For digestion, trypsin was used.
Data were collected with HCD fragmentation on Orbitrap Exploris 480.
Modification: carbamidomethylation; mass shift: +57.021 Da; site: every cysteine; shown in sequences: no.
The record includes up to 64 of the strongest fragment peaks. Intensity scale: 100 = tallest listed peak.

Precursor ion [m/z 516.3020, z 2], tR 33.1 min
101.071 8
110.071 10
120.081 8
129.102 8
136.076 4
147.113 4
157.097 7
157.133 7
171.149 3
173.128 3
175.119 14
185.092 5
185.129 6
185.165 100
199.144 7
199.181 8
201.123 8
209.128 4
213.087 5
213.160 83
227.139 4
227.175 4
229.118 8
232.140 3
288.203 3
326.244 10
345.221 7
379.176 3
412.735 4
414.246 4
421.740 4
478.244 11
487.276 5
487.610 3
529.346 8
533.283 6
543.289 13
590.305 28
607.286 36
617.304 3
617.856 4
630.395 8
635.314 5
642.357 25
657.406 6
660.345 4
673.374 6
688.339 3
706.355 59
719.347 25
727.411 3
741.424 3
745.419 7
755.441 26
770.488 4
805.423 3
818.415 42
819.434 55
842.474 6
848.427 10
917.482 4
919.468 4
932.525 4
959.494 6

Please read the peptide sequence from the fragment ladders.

Neutral precursor mass: 1030.589 Da, from m/z 516.3020 at charge 2+.

y series (read from the C-terminus; start 19.018, water plus a proton):
y1 175.119: +156.101 = R
y2 232.140: +57.021 = G
y3 379.176: +147.036 = M(+15.99)
y4 478.244: +99.068 = V
y5 607.286: +129.042 = E
y6 706.355: +99.069 = V
y7 819.434: +113.079 = L/I
y8 932.525: +113.091 = L/I
Intact peptide (MH+) less the final y ion: 99.07 = V

Here is the b series, read from the N-terminus and starting from a proton (1.007):
b2 213.160: +212.153 = tentatively L/I + V, order unknown
b3 326.244: +113.084 = L/I

Peptide: VLIVEVM[Oxidation]GR | calculated mass: 1030.585 Da. The ladders do not distinguish L from I.

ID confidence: good
Fragment annotation: y1 at 175.119, y2 at 232.140, y3 at 379.176, y4 at 478.244, y5 at 607.286, y6 at 706.355, y7 at 819.434, y8 at 932.525, b2 at 213.160, b3 at 326.244, y4-CH4SO at 414.246, y5-CH4SO at 543.289, y6-CH4SO at 642.357, y6-H2O at 688.339, y7-CH4SO at 755.441, a2 at 185.165, internal-LI-CO at 199.181, internal-VE-CO at 201.123, internal-LI at 227.175, internal-VE at 229.118